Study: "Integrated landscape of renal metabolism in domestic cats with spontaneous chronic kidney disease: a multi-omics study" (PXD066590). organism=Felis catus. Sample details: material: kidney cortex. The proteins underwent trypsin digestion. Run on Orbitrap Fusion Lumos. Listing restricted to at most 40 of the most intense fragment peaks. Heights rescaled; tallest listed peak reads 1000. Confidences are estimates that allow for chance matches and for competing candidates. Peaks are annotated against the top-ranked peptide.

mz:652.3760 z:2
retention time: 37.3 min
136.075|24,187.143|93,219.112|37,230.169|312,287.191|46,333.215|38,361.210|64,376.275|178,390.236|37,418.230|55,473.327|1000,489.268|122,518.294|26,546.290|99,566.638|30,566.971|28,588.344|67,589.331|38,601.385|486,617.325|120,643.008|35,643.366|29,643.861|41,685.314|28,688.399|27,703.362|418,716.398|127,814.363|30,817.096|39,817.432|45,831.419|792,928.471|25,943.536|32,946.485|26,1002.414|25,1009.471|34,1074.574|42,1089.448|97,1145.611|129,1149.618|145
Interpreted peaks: y1 +K(tmt) = 376.275, y2 +P = 473.327, b1 +(tmt)-G = 287.191, b2 +M = 418.230, b3 +Q = 546.290, b4 +A = 617.325, b5 +V = 716.398, b6 +D = 831.419, b7 +P = 928.471, a2 = 390.236, a3 = 518.294, a4 = 589.331, a5 = 688.399, prec-H2O 2+ = 643.366, prec-NH3 2+ = 643.861, whole tag = 230.169
ID: (tmt)-GMQAVDPK(tmt) (0.99)
Mods: a TMT 6/10/11-plex tag on the N-terminus and a TMT 6/10/11-plex tag on K8; Theoretical neutral mass: 1302.7372 Da; Matched intensity: 58%; Backbone bonds with an ion: 7 of 7; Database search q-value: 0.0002; Order not shown by the fragments: none